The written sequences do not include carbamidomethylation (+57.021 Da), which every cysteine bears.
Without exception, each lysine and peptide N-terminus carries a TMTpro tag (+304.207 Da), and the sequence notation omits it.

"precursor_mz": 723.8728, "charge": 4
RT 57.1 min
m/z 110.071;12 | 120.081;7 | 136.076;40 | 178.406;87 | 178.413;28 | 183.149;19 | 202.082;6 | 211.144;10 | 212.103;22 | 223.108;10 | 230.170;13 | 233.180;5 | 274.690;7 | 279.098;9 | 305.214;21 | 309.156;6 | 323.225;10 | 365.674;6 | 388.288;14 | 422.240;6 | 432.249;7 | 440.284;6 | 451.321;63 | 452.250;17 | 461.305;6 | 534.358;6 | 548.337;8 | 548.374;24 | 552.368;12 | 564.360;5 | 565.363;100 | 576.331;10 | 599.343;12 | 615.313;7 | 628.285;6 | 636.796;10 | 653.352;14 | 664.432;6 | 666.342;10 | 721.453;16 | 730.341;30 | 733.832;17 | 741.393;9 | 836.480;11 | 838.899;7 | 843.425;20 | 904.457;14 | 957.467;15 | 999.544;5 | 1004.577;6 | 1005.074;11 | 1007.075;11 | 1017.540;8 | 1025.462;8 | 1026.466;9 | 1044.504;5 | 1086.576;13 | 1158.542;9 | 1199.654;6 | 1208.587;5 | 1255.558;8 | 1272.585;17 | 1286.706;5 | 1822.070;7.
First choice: M[+15.9949]YDLNSNNPNPIISYDGVNK
Chance of being right: 99%
Modified residues: oxidation on M1 | Formula: C114[13C]14H200N28[15N]4O41S | Precursor error: +0.0 ppm | Matched intensity: 55% | Bonds covered: 16 of 19 | From protein: Target of rapamycin complex subunit LST8 (MLST8, Q9BVC4) | Protein positions: 67-86 | Species: Homo sapiens
Peak labels: 565.363 [y2], 451.321 [y1], 136.076 [imm Y], 730.341 [b3], 212.103 [int(NP)], 305.214 [cleaved tag], 843.425 [b4], 183.149 [int(PI-CO)], 1272.585 [b8], 452.250 [b1], 721.453 [y4], 957.467 [b5], 1086.576 [y7], 836.480 [y5], 666.342 [b3-CH4SO], 211.144 [int(PI)], 279.098 [int(YD)], 1158.542 [b7], 548.337 [y2-NH3], 1255.558 [b8-NH3], 615.313 [b2], 422.240 [int(PNPI)], 664.432 [y3], 309.156 [int(PNP)], 202.082 [int(NS)], 1199.654 [y8], 999.544 [y6], 1208.587 [b8-CH4SO], 1044.504 [b6]

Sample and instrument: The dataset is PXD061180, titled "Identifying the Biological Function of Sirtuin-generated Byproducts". Sample source (organism): Homo sapiens. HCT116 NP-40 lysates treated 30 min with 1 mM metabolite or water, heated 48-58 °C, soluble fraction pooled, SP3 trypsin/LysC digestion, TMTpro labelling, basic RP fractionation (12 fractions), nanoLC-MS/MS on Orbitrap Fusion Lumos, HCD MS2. Sample details: strain: HCT116; material: cell lysate; extract: soluble fraction after 48-58 °C heat gradient; multiplexed treatments: water control, O-acetyl-ADP-ribose, ADP-ribose, nicotinamide, NAD, AMP (1 mM each). Digestion enzyme: trypsin. Fragmentation by HCD; spectra measured on Orbitrap Fusion Lumos.